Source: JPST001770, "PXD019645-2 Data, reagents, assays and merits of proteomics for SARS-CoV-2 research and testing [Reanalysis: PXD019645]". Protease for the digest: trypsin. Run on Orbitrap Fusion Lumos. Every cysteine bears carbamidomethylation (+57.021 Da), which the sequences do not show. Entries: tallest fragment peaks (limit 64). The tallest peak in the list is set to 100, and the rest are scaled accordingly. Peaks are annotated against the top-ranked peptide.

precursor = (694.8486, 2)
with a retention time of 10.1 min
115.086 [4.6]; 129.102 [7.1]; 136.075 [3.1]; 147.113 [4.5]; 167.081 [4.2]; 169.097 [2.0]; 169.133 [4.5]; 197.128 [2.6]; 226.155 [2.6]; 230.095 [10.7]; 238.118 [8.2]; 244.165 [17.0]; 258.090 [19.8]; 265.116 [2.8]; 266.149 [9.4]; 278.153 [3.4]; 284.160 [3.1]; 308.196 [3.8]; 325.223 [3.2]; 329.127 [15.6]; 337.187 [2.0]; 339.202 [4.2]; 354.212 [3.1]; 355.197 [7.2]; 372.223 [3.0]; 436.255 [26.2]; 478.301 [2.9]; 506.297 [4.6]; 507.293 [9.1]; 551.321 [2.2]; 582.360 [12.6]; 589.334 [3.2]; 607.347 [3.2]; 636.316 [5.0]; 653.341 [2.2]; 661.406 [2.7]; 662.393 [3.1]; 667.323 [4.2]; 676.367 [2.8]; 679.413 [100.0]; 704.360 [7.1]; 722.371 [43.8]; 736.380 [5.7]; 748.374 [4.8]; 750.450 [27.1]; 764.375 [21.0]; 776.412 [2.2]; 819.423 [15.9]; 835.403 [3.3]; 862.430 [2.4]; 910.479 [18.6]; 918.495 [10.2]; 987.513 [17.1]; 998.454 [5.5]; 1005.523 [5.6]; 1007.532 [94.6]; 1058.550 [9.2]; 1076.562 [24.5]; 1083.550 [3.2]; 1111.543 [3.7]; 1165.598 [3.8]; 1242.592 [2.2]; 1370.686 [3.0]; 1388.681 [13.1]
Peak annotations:
147.113  y1 +K
278.153  y2 +M
748.374  b6
835.403  b7 +S
998.454  b8 +Y
1111.543  b9 +I
1242.592  b10 +M
129.102  y1-H2O
1083.550  a9
1388.681  p
136.075  imm. Y
Top hit: SREIFDSYIMK (90%)
Molecular formula: C62H97N15O19S
Theoretical neutral mass: 1387.6806 Da
Mass error: +1.5 ppm
Backbone bonds with an ion: 5 of 10
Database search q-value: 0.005
Precursor neutral mass: 1387.683 Da
Order not fixed by the main ion series: S1-D6